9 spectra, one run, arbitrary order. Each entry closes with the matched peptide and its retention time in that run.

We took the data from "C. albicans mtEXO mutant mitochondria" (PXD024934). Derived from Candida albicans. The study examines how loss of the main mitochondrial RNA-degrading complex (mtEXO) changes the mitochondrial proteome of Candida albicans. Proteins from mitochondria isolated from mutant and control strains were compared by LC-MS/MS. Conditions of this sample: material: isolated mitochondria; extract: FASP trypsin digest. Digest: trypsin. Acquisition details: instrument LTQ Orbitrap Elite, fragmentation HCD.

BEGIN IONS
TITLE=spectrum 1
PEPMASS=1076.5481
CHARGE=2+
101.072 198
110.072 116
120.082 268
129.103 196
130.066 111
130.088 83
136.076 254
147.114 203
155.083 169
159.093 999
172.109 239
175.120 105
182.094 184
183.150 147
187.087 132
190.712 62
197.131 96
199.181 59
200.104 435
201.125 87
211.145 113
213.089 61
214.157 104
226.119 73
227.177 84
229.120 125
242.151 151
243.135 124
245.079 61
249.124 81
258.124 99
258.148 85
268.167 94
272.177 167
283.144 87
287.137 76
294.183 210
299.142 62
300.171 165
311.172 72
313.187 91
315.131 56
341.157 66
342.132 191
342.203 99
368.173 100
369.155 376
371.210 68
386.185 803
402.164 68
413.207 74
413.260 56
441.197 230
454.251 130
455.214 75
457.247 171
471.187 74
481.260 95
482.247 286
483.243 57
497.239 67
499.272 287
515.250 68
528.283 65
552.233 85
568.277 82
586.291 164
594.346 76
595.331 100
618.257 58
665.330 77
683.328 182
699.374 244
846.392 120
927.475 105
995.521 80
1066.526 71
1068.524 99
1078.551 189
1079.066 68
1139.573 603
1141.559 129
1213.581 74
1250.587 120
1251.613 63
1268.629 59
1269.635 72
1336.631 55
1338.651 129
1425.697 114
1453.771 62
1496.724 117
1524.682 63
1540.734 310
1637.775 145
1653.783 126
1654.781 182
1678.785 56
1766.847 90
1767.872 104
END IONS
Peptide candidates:
1) QAWLIDSAQPDEVLEYFK (90%)
What each peak is: Imm-W = 159.09 | b3 = 386.19 | y9 = 1139.57 | b2 = 200.10 | b3-17 = 369.16 | y13 = 1540.73 | b4 = 499.27 | b4-17 = 482.25 | Imm-F = 120.08 | Imm-Y = 136.08 | y5 = 699.37 | a2 = 172.11 | PDEV internal = 441.20 | y2 = 294.18 | y1 = 147.11 | a1 = 101.07 | y1-18 = 129.10 | PDE internal = 342.13 | b2-18 = 182.09 | PDEVLE internal = 683.33 | y3 = 457.25 | WL-28 internal = 272.18 | WL internal = 300.17 | y4 = 586.29 | ID internal = 229.12 | LE internal = 243.14 | y12 = 1425.70 | b5-17 = 595.33 | b3-18 = 368.17 | AW internal = 258.12 | LID internal = 342.20 | b4-18 = 481.26 | ID-28 internal = 201.13 | LI internal = 227.18 | y1-17 = 130.09 | y4-18 = 568.28 | SAQ internal = 287.14 | b5-18 = 594.35 | QP internal = 226.12 | DSAQ internal = 402.16 | AWL internal = 371.21 | WLID internal = 528.28 | DE internal = 245.08 | PD internal = 213.09 | LI-28 internal = 199.18 | WLI internal = 413.26 | b12-18 = 1336.63
RT: 161.4 min

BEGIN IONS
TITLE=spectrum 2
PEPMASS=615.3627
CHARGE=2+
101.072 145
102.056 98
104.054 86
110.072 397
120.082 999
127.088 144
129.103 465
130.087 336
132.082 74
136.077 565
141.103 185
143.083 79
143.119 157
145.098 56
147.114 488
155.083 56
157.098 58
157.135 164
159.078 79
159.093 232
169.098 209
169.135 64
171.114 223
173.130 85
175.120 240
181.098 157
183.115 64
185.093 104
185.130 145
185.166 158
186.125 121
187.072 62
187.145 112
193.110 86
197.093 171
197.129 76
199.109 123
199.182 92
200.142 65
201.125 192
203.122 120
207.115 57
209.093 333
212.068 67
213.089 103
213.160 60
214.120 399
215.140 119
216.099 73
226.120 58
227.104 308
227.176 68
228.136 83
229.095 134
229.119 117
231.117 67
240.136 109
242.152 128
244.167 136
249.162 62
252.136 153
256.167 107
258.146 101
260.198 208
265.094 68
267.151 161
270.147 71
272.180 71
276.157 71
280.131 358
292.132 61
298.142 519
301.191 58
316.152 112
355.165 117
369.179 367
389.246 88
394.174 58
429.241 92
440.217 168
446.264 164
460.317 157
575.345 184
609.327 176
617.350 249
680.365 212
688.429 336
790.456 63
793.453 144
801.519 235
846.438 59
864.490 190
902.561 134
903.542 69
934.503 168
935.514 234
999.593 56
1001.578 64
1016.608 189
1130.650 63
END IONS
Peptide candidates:
1) VNNTLLDSLIK (99%)
What each peak is: y1 = 147.11 | y1-18 = 129.10 | b2 = 214.12 | y6 = 688.43 | y1-17 = 130.09 | y7 = 801.52 | y2 = 260.20 | y9 = 1016.61 | y5 = 575.35 | b2-17 = 197.09 | y4 = 460.32 | y8 = 902.56 | a2 = 186.13 | y10 = 1130.65
RT: 114.2 min

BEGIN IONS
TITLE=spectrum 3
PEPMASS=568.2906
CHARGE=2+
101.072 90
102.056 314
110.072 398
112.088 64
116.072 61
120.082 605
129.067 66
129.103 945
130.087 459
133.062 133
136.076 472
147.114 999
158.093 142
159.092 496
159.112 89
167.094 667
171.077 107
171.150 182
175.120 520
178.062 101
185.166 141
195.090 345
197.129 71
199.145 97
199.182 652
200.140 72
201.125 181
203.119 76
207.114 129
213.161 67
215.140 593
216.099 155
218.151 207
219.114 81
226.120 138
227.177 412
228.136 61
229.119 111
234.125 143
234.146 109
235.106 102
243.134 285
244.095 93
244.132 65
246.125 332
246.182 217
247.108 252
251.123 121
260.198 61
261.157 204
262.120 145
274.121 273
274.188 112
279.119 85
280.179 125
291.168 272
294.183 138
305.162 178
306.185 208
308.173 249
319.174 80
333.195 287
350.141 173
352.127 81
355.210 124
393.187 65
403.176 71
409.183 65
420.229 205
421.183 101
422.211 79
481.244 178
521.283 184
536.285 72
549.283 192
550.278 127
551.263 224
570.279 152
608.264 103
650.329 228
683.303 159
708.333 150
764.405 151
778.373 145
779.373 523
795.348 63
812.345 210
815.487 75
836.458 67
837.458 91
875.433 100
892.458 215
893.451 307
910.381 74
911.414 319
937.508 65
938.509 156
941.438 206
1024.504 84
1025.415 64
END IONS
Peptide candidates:
1) LEEGSVTC(+57.02)IK (99%)
What each peak is: y1 = 147.11 | y1-18 = 129.10 | a2 = 215.14 | y1-17 = 130.09 | Imm-E = 102.06 | y8 = 893.45 | b2 = 243.13 | y3 = 420.23 | y4 = 521.28 | y7 = 764.41 | y8-18 = 875.43 | y2 = 260.20
RT: 43.2 min

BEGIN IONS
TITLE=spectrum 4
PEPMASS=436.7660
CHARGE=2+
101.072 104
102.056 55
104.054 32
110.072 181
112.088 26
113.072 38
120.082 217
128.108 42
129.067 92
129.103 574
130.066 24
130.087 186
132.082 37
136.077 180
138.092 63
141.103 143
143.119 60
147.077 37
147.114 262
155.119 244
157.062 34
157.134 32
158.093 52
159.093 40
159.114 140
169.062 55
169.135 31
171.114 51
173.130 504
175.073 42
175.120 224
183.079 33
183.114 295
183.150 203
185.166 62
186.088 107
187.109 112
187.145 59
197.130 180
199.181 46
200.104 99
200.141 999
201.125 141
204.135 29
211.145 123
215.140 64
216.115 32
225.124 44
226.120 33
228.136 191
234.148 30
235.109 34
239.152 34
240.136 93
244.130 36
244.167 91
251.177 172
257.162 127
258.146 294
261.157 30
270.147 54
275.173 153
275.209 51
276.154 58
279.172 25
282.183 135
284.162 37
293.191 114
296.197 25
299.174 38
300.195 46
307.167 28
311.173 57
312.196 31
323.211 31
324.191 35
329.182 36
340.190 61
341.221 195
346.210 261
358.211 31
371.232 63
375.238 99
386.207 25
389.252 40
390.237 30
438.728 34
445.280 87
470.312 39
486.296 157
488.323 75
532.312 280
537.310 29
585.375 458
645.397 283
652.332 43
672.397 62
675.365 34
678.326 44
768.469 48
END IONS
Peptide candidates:
1) NLLSVAQK (99%)
What each peak is: a2 = 200.14 | y1-18 = 129.10 | y2-17 = 258.15 | y6 = 645.40 | y5 = 532.31 | y1 = 147.11 | y3 = 346.21 | b3 = 341.22 | b2 = 228.14 | y1-17 = 130.09 | y2 = 275.17 | LSV-18 internal = 282.18 | y2-18 = 257.16 | Imm-Q = 101.07 | y4 = 445.28 | y7-17^2 = 371.23 | LSV internal = 300.20 | VAQ internal = 299.17 | y3-17 = 329.18 | b3-17 = 324.19 | b3-18 = 323.21 | SVAQ internal = 386.21
RT: 50.2 min

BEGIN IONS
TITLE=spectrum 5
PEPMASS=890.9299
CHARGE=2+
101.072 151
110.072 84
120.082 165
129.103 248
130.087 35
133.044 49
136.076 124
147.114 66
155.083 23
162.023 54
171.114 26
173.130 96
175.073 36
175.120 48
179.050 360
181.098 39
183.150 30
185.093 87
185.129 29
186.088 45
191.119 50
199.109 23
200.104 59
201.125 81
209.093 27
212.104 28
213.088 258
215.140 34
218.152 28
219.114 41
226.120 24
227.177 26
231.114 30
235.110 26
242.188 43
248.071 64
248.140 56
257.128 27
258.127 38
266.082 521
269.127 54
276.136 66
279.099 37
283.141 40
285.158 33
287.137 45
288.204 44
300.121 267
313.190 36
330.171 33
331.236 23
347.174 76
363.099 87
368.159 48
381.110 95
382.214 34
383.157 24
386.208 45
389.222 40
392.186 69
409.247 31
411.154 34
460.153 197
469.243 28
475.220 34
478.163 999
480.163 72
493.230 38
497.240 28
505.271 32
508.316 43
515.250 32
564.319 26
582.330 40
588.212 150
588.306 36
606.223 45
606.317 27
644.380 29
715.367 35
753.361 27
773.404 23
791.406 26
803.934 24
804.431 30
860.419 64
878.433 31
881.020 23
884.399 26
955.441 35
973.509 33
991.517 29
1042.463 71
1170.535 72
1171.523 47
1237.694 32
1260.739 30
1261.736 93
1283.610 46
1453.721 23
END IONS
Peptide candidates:
1) TVGQTIDYILAQPDSC(+57.02) (99%)
What each peak is: y4 = 478.16 | y2 = 266.08 | y1 = 179.05 | PDS internal = 300.12 | PD internal = 213.09 | y4-18 = 460.15 | Imm-Q = 101.07 | y5-18 = 588.21 | Imm-Y = 136.08 | a2 = 173.13 | y3 = 381.11 | PD-28 internal = 185.09 | y3-18 = 363.10 | b2 = 201.13 | IDY internal = 392.19 | b8-18 = 860.42 | y2-18 = 248.07 | AQ internal = 200.10 | GQT-18 internal = 269.13 | Imm-C(cam) = 133.04 | y5 = 606.22 | b4 = 386.21 | GQ internal = 186.09 | GQT internal = 287.14 | b6-18 = 582.33 | TIDY internal = 493.23 | DY internal = 279.10 | LAQ internal = 313.19 | b7 = 715.37 | TI internal = 215.14 | VGQ internal = 285.16 | TID internal = 330.17 | b9-18 = 973.51 | IDYI internal = 505.27 | b8 = 878.43 | LA internal = 185.13 | b9 = 991.52 | b5-18 = 469.24 | IL internal = 227.18 | QP internal = 226.12
RT: 136.1 min

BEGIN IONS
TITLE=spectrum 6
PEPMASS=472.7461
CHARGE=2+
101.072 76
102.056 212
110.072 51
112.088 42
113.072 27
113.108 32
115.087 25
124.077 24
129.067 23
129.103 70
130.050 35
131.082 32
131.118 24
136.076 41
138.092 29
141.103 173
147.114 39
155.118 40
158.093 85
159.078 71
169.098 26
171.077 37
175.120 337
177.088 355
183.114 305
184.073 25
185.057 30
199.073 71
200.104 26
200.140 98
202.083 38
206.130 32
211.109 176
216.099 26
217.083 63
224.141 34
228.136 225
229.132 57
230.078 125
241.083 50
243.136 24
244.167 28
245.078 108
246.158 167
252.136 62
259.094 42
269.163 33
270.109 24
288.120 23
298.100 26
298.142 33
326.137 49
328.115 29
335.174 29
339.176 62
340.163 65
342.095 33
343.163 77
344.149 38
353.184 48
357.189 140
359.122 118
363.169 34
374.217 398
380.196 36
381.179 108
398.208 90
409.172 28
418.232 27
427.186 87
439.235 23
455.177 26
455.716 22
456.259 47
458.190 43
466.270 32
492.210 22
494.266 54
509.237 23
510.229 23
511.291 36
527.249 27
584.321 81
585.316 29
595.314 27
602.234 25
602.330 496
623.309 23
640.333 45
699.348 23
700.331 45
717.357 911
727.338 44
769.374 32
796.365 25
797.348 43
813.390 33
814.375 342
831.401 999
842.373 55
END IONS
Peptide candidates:
1) INDEVQAR (99%)
What each peak is: y7 = 831.40 | y6 = 717.36 | y5 = 602.33 | y3 = 374.22 | y7-17 = 814.38 | y1 = 175.12 | b2 = 228.14 | Imm-E = 102.06 | b2-17 = 211.11 | y2 = 246.16 | y3-17 = 357.19 | ND internal = 230.08 | NDE internal = 359.12 | DE internal = 245.08 | a2 = 200.14 | y1-17 = 158.09 | y5-18 = 584.32 | b3 = 343.16 | Imm-Q = 101.07 | DE-28 internal = 217.08 | y2-17 = 229.13 | b3-17 = 326.14 | y4-17 = 456.26 | y6-17 = 700.33 | NDEV internal = 458.19 | Imm-R-17 = 112.09 | ND-28 internal = 202.08 | DEV internal = 344.15 | y7-18 = 813.39 | b4-17 = 455.18 | QA internal = 200.10 | y6-18 = 699.35
RT: 23.7 min

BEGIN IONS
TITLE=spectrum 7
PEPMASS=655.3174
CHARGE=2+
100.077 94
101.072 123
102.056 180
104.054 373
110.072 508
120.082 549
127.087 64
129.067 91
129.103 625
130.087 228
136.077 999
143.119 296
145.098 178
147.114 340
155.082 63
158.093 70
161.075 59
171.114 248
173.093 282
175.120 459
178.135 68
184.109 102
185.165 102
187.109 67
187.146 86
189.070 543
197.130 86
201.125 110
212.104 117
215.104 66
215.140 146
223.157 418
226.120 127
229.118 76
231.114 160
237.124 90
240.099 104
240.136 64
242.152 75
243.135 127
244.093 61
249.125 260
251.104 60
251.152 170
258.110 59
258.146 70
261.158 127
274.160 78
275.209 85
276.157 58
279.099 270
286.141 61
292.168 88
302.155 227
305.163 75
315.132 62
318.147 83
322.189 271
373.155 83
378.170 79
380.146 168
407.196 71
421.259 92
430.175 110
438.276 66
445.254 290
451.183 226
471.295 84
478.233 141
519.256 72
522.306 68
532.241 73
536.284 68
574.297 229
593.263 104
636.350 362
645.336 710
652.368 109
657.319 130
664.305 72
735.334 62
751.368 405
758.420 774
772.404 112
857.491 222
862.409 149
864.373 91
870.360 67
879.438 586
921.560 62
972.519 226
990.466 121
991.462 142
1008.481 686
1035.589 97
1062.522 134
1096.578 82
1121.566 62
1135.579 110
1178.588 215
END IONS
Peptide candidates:
1) MGIEQDNTVFR (99%)
What each peak is: y8 = 1008.48 | y7 = 879.44 | Imm-F = 120.08 | b2 = 189.07 | y1 = 175.12 | Imm-M = 104.05 | y5 = 636.35 | y2 = 322.19 | b3 = 302.16 | y10 = 1178.59 | Imm-E = 102.06 | y7-17 = 862.41 | y8-17 = 991.46 | Imm-Q = 101.07 | y8-18 = 990.47 | y3 = 421.26 | a3 = 274.16 | y2-17 = 305.16 | y1-17 = 158.09 | y4 = 522.31 | y9 = 1121.57 | a2 = 161.08
Probable co-eluting peptide: ATYDVIAEGNVR (2+, m/z 654.34): b2 = 173.09 | y4 = 445.25 | b4 = 451.18 | y5 = 574.30 | y6 = 645.34 | y7 = 758.42 | y8 = 857.49 | y9 = 972.52 | y10 = 1135.58
RT: 70.3 min

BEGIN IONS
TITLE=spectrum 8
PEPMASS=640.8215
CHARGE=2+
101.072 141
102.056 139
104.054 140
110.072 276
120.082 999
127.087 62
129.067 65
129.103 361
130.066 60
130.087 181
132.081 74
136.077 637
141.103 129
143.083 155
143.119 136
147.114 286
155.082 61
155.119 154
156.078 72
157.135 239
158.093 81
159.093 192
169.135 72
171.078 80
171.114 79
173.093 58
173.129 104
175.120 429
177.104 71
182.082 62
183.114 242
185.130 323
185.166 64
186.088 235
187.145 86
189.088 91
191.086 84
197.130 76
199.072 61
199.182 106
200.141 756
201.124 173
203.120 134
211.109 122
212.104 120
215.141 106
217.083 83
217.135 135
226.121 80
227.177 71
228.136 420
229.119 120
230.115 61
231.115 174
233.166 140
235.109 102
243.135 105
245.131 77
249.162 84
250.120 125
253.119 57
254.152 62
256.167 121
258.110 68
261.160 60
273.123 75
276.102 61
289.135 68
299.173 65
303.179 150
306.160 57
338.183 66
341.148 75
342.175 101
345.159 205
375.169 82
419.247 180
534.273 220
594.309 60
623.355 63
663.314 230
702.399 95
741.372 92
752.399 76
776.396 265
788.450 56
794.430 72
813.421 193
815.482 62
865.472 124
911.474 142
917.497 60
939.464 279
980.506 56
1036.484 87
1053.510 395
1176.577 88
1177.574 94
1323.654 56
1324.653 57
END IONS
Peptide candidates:
1) NLNYLEDIMR (99%)
What each peak is: a2 = 200.14 | Imm-Y = 136.08 | y1 = 175.12 | b2 = 228.14 | y8 = 1053.51 | y7 = 939.46 | y6 = 776.40 | y5 = 663.31 | y4 = 534.27 | y3 = 419.25 | Imm-M = 104.05 | Imm-E = 102.06 | b2-17 = 211.11 | b3 = 342.18 | y8-17 = 1036.48 | y1-17 = 158.09 | y2-17 = 289.14 | y2 = 306.16
RT: 119.2 min

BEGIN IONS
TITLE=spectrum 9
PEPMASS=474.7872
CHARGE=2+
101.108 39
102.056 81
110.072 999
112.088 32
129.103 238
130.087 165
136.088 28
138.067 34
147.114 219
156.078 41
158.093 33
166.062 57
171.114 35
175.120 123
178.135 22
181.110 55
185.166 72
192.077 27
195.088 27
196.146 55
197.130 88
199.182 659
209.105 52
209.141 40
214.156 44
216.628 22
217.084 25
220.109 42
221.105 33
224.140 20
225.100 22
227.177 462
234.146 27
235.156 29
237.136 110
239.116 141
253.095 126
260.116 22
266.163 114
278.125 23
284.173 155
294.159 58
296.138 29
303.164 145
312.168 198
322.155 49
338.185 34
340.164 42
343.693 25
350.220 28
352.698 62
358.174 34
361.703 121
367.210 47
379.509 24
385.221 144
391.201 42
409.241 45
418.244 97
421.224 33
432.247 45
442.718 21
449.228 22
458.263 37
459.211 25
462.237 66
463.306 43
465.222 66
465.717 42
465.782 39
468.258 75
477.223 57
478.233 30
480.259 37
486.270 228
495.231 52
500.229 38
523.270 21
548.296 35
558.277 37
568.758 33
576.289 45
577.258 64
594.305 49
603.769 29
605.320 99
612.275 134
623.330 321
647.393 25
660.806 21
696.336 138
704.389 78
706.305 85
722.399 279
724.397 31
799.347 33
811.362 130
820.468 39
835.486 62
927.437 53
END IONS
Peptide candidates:
1) LLVHTTHK (99%)
What each peak is: Imm-H = 110.07 | a2 = 199.18 | b2 = 227.18 | y5 = 623.33 | y6 = 722.40 | y1-18 = 129.10 | y4 = 486.27 | y1 = 147.11 | y5^2 = 312.17 | y1-17 = 130.09 | y2 = 284.17 | y5-18^2 = 303.16 | y3 = 385.22 | HT internal = 239.12 | y6^2 = 361.70 | y2-18 = 266.16 | VH internal = 237.14 | y5-18 = 605.32 | y7^2 = 418.24 | y6-18 = 704.39 | y4-18 = 468.26 | y7 = 835.49 | y6-18^2 = 352.70 | HTTH internal = 477.22 | HTT-18 internal = 322.16 | y3-18 = 367.21 | y7-18^2 = 409.24 | b4 = 463.31 | HTT internal = 340.16 | VH-28 internal = 209.14 | prec-18^2 = 465.78 | Imm-K = 101.11 | VHT internal = 338.19 | HT-18 internal = 221.11 | LVH internal = 350.22 | b6-18 = 647.39
RT: 21.0 min